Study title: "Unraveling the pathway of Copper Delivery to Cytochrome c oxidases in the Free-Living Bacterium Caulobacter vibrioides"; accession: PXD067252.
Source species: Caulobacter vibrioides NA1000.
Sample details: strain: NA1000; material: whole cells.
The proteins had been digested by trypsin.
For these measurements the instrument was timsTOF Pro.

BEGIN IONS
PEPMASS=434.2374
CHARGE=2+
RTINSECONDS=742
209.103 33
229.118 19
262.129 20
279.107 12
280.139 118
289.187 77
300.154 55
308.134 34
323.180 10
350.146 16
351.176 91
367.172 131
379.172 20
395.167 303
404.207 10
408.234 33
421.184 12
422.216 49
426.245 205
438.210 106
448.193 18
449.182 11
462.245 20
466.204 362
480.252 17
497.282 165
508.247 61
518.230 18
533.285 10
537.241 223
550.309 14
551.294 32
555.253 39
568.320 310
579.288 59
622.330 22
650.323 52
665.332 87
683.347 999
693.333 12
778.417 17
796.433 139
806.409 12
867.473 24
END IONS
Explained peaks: 289.187 y3 +AAK, 426.245 y4 +H, 497.282 y5 +A, 568.320 y6 +A, 683.347 y7 +D, 796.433 y8 +L, 300.154 b3 +ALD, 579.288 b6 +AAH, 650.323 b7 +A, 408.234 y4-H2O, 480.252 y5-NH3, 551.294 y6-NH3, 665.332 y7-H2O, 778.417 y8-H2O, 622.330 a7, 867.473 precursor, 209.103 internal-AH, 229.118 internal-LD, 280.139 internal-AAH, 351.176 internal-AAHA, 395.167 internal-DAAH
Sequence: ALDAAHAAK 99%
Modified residues: none
Precursor error: -0.9 ppm
Intensity explained: 70%
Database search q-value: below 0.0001
From protein: Aldehyde dehydrogenase (CCNA_03695, A0A0H3CCV8)
Residues: 61-69
Residues the ladder does not order: A8-K9